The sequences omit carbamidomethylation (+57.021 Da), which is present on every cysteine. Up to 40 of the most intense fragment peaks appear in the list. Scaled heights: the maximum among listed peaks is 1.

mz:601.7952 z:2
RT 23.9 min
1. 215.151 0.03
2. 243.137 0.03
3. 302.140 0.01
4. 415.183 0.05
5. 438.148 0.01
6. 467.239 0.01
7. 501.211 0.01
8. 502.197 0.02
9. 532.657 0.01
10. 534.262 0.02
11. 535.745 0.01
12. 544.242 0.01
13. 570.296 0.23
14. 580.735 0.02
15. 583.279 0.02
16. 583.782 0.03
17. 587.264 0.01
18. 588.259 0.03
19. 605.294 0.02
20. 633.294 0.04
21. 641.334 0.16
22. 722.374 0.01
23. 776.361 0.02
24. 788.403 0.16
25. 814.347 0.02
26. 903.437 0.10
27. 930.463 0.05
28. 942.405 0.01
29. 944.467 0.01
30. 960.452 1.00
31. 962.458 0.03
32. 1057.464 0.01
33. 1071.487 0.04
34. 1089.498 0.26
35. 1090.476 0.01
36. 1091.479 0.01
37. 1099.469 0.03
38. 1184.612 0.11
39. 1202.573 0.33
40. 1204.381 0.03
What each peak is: y4 at 570.296, y5 at 641.334, y6 at 788.403, y7 at 903.437, y8 at 960.452, y9 at 1089.498, b2 at 243.137, b4 at 415.183, b6 at 633.294, y9-H2O at 1071.487, b5-H2O at 544.242, a6 at 605.294
Likeliest peptide: LEGDFAPYYK
ID confidence: firm
Other candidates: none close
Chemical formula: C58H79N11O17 | Backbone bonds with an ion: 6 of 9 | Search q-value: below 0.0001 | Precursor neutral mass: 1201.576 Da | Order not shown by the fragments: P7-K10

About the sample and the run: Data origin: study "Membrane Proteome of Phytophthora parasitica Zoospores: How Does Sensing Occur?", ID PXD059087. Species sampled: Phytophthora nicotianae. Sample details: material: zoospore flagella membrane fraction; time: zoospore stage; medium: V8 liquid medium, then 2% water agar for 7 days, zoospores released in water; extract: membrane-enriched (Mem-PER), SDS-PAGE gel band in-gel tryptic digest. Proteolytic enzyme: trypsin. Spectra were acquired on timsTOF Pro.